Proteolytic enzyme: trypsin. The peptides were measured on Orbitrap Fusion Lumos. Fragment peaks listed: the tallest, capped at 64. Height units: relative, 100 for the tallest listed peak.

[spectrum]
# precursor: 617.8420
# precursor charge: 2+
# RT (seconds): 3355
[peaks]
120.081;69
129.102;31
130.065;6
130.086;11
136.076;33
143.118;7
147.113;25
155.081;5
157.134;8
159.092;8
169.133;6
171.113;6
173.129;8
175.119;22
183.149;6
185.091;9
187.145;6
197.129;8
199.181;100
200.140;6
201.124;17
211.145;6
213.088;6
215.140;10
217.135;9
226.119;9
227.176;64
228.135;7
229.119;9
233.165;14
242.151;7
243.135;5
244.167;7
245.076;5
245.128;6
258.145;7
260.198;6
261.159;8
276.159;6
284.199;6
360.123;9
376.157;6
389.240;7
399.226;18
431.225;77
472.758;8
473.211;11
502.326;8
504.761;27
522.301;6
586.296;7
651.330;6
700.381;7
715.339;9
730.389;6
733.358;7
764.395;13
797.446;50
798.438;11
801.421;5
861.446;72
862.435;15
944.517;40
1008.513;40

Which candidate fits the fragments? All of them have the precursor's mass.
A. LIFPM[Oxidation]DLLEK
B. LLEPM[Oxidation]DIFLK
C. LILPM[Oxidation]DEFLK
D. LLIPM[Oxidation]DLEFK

The answer is A. Matched b and y fragment ions: 11 for A, 6 for B, 6 for C and 5 for D.

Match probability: 99%
What each peak is:
ion	m/z
imm F	120.081
y1-H2O	129.102
y1-NH3	130.086
y1	147.113
a2	199.181
internal DL-CO	201.124
internal LE-CO	215.140
internal FP-CO	217.135
b2	227.176
internal DL	229.119
internal IF-CO	233.165
internal LE	243.135
internal FP	245.128
y2-H2O	258.145
internal IF	261.159
y2	276.159
internal PM[Oxidation]D	360.123
internal M[Oxidation]DL	376.157
y3	389.240
y7-CH4SO++	399.226
y7++	431.225
y8-CH4SO++	472.758
internal PM[Oxidation]DL	473.211
y4	502.326
y8++	504.761
internal PM[Oxidation]DLL	586.296
b6-H2O	715.339
b6	733.358
y6	764.395
y7-CH4SO	797.446
y7	861.446
y8-CH4SO	944.517
y8	1008.513